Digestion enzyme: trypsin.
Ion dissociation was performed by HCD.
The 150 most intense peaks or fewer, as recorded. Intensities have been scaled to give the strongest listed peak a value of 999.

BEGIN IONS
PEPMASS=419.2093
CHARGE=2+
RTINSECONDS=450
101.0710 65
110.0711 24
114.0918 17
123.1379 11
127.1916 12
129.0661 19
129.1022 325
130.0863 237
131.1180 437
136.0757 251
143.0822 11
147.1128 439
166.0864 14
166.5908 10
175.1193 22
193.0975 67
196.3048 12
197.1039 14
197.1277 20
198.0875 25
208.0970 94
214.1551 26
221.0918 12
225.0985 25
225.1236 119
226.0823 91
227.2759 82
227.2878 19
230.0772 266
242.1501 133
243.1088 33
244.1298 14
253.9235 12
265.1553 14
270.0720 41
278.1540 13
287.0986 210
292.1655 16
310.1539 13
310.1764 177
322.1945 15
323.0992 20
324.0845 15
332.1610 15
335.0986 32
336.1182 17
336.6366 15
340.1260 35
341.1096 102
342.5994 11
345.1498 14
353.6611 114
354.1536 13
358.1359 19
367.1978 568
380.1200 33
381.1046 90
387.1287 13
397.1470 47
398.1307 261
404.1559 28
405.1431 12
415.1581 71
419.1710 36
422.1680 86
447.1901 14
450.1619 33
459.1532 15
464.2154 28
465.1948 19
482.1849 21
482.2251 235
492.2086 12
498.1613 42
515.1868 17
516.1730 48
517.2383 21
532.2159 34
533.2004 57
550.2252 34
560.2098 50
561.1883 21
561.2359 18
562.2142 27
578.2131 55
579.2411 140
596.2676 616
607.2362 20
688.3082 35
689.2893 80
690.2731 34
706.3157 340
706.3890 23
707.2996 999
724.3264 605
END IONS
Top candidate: IQNDGYK, 99%
Modified residues: none | Formula: C36H56N10O13 | Monoisotopic mass: 836.4028 Da | Mass error: +1.4 ppm | Bond coverage: 6 of 6 | Observed mass: 836.404 Da | Specificity: one end was not made by the enzyme | Stretches of unproven order: none
Explained peaks: immonium Q (101.0710), y1-H2O (129.1022), y1-NH3 (130.0863), immonium Y (136.0757), y1 (147.1128), internal GY-CO (193.0975), a2 (214.1551), internal GY (221.0918), b2-NH3 (225.1236), internal ND (230.0772), b2 (242.1501), internal QN (243.1088), internal NDG (287.0986), y2-H2O (292.1655), y2 (310.1764), internal DGY (336.1182), y6-H2O^2 (353.6611), y6-NH3^2 (354.1536), internal QND (358.1359), y3 (367.1978), internal QNDG (415.1581), internal NDGY (450.1619), y4-H2O (464.2154), y4-NH3 (465.1948), y4 (482.2251), y5-NH3 (579.2411), y5 (596.2676), y6-H2O (706.3157), y6-NH3 (707.2996), y6 (724.3264)